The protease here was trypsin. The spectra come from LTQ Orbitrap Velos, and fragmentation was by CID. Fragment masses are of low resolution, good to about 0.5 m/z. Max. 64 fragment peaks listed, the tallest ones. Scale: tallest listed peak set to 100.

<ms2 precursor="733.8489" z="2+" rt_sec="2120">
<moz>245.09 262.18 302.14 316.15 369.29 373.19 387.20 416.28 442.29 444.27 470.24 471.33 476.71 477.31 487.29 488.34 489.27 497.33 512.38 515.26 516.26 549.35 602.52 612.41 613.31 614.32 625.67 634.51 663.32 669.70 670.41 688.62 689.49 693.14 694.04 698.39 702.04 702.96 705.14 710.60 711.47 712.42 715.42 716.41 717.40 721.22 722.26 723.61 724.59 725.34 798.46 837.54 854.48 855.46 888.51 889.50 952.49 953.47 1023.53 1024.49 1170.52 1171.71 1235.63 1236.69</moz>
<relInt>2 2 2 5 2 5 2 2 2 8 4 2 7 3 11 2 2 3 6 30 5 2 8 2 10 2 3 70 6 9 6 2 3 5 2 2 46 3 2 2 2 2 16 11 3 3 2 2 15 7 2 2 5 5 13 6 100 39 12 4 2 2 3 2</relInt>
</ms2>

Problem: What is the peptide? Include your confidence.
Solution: AGAPFAPGANPM[Oxidation]HGR
How sure: 99%
Alternative assignments: none in contention

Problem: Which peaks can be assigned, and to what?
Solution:
m/z 369.29: y3
m/z 444.27: b5
m/z 487.29: a6
m/z 497.33: b6-18
m/z 512.38: y10^2+
m/z 515.26: b6
m/z 516.26: y4
m/z 612.41: b7
m/z 613.31: y5
m/z 614.32: y5 13C
m/z 634.51: y12^2+
m/z 669.70: y13^2+
m/z 698.39: y14^2+
m/z 854.48: b10
m/z 952.49: y9
m/z 953.47: y9 13C
m/z 1023.53: y10
m/z 1024.49: y10 13C
m/z 1170.52: y11
m/z 1171.71: y11 13C
m/z 1235.63: b13
m/z 1236.69: b13 13C

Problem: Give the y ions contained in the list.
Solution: y3, y4, y5, y9, y10, y11, y12, y13 and y14.

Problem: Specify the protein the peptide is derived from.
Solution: Formate acetyltransferase (plfB, Q189V5), residues 613 to 627.

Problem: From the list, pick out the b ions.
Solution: b5, b6, b7, b10 and b13.

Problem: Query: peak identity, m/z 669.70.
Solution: The peak at m/z 669.70 comes from y13^2+, that is, the last 13 residues (APFAPGANPMHGR), charge 2+.